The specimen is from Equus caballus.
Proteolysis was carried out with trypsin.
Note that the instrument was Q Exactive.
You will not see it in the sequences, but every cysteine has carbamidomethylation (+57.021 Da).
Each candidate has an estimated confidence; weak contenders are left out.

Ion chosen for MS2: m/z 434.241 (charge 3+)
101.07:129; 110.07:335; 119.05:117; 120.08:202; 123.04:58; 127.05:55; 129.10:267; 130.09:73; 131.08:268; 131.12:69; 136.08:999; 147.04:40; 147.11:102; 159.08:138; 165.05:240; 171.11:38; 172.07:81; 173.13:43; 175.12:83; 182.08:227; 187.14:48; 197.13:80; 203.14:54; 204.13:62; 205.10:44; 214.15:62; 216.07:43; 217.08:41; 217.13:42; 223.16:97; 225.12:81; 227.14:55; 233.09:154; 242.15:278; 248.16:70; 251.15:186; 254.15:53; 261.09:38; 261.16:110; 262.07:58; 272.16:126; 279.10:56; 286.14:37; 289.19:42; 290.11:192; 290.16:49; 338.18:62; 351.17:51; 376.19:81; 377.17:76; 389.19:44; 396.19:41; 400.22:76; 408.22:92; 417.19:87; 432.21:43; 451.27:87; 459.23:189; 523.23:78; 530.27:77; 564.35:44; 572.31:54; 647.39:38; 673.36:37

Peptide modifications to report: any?
Yes. To be listed: oxidation on M8.

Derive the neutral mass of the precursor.
First m/z − 1.00728, then × 3: 1299.701 Da.

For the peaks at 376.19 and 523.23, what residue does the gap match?
Subtraction gives 147.04, which matches the residue mass of methionine (M) with oxidation (147.04).

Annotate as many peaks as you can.
110.07 H immonium, 459.23 y4-CH4SO, 251.15 b2, 223.16 a2, 451.27 b4, 175.12 y1, 376.19 y3, 523.23 y4, 338.18 b3, 572.31 y5-CH4SO, 564.35 b5, 217.13 b4-H2O++, 647.39 b6-H2O, 673.36 y6-CH4SO

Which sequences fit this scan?
HLSLLTIM(ox)SNR
Assignment confidence: high
Next best: -

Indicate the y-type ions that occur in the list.
y1, y3 and y4.

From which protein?
Vitamin D-binding protein (GC, F6T0P6), residues 222 to 232.

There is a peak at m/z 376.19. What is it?
The peak at m/z 376.19 belongs to y3, i.e. the last 3 residues (SNR), charge 1+.

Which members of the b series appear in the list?
b2, b3, b4 and b5.